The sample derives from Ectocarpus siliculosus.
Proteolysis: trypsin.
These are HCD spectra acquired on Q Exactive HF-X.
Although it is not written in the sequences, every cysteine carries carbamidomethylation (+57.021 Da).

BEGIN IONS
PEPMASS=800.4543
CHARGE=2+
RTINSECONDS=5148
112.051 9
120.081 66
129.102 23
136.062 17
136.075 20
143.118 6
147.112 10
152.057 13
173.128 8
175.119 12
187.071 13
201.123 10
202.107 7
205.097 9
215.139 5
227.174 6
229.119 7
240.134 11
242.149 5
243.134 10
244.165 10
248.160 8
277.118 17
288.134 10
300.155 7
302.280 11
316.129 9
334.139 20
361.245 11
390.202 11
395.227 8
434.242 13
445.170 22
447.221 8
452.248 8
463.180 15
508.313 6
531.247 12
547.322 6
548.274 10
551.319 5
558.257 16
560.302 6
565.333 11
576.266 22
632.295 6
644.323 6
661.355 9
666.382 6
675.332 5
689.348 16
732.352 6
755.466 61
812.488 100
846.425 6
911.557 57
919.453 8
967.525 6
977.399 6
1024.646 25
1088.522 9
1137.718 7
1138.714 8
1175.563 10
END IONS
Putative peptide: EGFELLVGPPTVITK [very strong]
PTMs: none
Molecular formula: C75H122N16O22
Monoisotopic mass: 1598.8920 Da
Protein: PBipA, plastid GTPase BipA/TypA (PBipA, D7FV09)
Residues: 423-437
Taxon: Ectocarpus siliculosus
Observed mass: 1598.894 Da
Ion assignments: 120.081 Imm-F, 129.102 y1-H2O, 147.112 y1, 173.128 int TV-CO, 187.071 b2, 201.123 int TV, 205.097 int GF, 215.139 int IT, 227.174 int LL, 243.134 int EL, 248.160 y2, 277.118 int FE, 316.129 b3-H2O, 334.139 b3, 361.245 y3, 390.202 int FEL, 395.227 int PPTV, 445.170 b4-H2O, 447.221 int GFEL, 463.180 b4, 508.313 int PPTVI, 548.274 a5, 558.257 b5-H2O, 576.266 b5, 661.355 a6, 689.348 b6, 755.466 y7, 812.488 y8, 911.557 y9, 1024.646 y10, 1137.718 y11, 1138.714 y11 13C